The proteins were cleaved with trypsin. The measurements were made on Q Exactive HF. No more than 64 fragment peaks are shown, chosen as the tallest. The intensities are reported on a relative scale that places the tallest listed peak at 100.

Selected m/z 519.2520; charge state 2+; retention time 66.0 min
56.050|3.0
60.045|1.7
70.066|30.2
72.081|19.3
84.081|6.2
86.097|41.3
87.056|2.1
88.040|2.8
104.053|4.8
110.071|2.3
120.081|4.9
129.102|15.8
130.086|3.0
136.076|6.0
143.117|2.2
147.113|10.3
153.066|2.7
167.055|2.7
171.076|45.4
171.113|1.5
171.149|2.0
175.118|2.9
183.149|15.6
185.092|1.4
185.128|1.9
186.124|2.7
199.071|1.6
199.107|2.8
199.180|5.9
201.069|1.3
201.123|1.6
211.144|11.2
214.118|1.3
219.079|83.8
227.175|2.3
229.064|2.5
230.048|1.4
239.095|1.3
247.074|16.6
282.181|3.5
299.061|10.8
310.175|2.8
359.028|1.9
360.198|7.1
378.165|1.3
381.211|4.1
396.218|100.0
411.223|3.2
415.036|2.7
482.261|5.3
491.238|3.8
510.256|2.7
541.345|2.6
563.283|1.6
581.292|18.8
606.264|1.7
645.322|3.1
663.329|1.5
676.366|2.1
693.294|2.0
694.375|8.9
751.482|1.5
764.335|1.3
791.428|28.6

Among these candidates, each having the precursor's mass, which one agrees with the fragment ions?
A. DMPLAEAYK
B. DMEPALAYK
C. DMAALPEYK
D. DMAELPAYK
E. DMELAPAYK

Option A, DMPLAEAYK.

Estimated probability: 99%
Annotated peaks: immonium P (70.066), immonium K-NH3 (84.081), immonium L/I (86.097), a1 (88.040), immonium M (104.053), y1-H2O (129.102), y1-NH3 (130.086), immonium Y (136.076), y1 (147.113), PL-CO internal (183.149), LA internal (185.128), PL internal (211.144), a2 (219.079), b2-H2O (229.064), b2 (247.074), PLA internal (282.181), y2 (310.175), y3 (381.211), y7^2 (396.218), PLAE internal (411.223), PLAEA internal (482.261), y4 (510.256), y5-H2O (563.283), y5 (581.292), PLAEAY internal (645.322), y6-H2O (676.366), y6 (694.375), y7 (791.428)